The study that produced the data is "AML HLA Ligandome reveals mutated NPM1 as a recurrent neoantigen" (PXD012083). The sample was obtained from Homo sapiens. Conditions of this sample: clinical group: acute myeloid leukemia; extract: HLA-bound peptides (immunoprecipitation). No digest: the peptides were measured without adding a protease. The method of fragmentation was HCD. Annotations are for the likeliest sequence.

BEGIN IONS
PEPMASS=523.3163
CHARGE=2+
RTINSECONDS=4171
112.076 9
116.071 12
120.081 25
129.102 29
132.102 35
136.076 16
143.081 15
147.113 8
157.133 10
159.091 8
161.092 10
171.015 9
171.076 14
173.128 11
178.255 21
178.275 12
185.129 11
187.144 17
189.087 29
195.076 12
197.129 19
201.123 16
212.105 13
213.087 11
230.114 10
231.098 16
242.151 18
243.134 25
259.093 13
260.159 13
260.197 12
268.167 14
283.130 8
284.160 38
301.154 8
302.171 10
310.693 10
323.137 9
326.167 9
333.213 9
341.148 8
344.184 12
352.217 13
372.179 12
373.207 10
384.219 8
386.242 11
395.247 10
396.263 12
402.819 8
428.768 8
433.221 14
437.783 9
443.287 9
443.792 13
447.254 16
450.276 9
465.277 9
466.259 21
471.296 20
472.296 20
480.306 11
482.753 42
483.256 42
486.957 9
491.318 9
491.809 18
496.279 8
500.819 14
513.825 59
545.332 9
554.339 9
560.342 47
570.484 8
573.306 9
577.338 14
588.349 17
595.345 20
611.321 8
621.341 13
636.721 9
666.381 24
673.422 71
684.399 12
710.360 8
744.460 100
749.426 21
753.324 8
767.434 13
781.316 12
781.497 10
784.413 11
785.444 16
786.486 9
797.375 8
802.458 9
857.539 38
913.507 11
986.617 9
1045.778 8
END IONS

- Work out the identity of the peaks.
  {"y1-H2O": 129.102, "y1": 147.113, "a2": 161.092, "b2-H2O": 171.076, "b2": 189.087, "b3-H2O": 284.160, "b3": 302.171, "y3": 333.213, "b4": 373.207, "y4": 447.254, "y5": 560.342, "y6": 673.422, "y7": 744.460, "y8": 857.539}

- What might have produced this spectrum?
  {"STIAILNSVK": "99%"}

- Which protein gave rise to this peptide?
  Condensin-2 complex subunit D3 (NCAPD3, P42695), residues 1350 to 1359.

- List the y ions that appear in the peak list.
  y1, y3, y4, y5, y6, y7 and y8.

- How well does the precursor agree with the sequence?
  With a calculated m/z of 523.3162, the error comes to +0.1 ppm.

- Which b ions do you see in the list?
  b2, b3 and b4.